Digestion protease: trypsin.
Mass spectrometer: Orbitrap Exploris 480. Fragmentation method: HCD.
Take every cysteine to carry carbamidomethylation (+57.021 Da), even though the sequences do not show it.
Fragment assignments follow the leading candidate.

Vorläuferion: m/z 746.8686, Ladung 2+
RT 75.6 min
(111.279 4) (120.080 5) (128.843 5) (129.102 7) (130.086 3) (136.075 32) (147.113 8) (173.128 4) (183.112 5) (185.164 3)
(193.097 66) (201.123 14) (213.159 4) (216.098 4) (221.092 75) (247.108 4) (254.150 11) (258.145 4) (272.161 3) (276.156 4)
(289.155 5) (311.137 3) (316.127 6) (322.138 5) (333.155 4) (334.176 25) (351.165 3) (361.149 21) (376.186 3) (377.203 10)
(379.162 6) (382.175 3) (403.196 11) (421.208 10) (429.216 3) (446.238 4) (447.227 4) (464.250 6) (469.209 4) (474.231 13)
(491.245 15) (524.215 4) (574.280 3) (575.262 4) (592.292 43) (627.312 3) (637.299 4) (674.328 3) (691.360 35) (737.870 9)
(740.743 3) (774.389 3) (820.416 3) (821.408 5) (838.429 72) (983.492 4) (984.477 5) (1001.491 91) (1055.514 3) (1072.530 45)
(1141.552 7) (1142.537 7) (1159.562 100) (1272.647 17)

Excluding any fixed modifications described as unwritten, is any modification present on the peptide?
The answer is no.

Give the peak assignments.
{"147.11": "y1", "276.16": "y2", "377.20": "y3", "491.25": "y4", "592.29": "y5", "691.36": "y6", "838.43": "y7", "1001.49": "y8", "1072.53": "y9", "1159.56": "y10", "1272.65": "y11", "221.09": "b2", "334.18": "b3", "421.21": "b4", "129.10": "y1-H2O", "130.09": "y1-NH3", "258.15": "y2-H2O", "574.28": "y5-H2O", "575.26": "y5-NH3", "674.33": "y6-NH3", "820.42": "y7-H2O", "821.41": "y7-NH3", "1141.55": "y10-H2O", "1142.54": "y10-NH3", "403.20": "b4-H2O", "474.23": "b5-H2O", "637.30": "b6-H2O", "984.48": "b9-H2O", "193.10": "a2", "737.87": "precursor-H2O^2+", "173.13": "int. LS-CO", "183.11": "int. LS-H2O", "201.12": "int. LS", "216.10": "int. TN", "254.15": "int. LSA-H2O", "272.16": "int. LSA", "311.14": "int. YF", "322.14": "int. SAY", "382.18": "int. AYF", "469.21": "int. SAYF", "120.08": "Imm-F", "136.08": "Imm-Y"}

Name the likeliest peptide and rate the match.
GYLSAYFVTNTEK (prob. 0.99)

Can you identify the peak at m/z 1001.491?
Peak at m/z 1001.491, assigned y8: the last 8 residues (YFVTNTEK), charge 1+.